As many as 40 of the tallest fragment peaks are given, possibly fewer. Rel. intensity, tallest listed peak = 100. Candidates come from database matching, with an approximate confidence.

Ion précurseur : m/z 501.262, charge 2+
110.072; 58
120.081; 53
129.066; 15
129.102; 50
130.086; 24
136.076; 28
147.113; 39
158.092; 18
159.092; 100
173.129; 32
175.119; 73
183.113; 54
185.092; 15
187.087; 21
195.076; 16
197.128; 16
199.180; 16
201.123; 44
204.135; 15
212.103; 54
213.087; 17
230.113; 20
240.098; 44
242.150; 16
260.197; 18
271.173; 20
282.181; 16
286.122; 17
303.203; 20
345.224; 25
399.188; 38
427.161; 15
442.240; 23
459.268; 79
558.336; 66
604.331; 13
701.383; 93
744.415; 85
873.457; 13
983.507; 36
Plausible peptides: {"QEWVNGLR": "confident"}
Molecular formula: C44H68N14O13 | Cleavages seen: 6 of 7 | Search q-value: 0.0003 | Observed mass: 1000.509 Da
Identified fragments:
ion	m/z
W immonium	159.092
y6	744.415
y4	459.268
y1	175.119
y5	558.336
b2-H2O	240.098
y3	345.224
y4-NH3	442.240
y2-NH3	271.173
a2	230.113
y1-NH3	158.092
b3-NH3	427.161
y7	873.457

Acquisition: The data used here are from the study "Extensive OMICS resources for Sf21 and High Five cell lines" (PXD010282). The study's record names Spodoptera frugiperda and Trichoplusia ni. Conditions of this sample: strain: Sf21; material: cells; extract: tryptic peptides, high pH reversed-phase prefractionated; method: MaxQuant Andromeda peak list, HCD FTMS. The protease used was trypsin. Where isotope peaks gave a fragment's charge, it was converted to its singly charged m/z.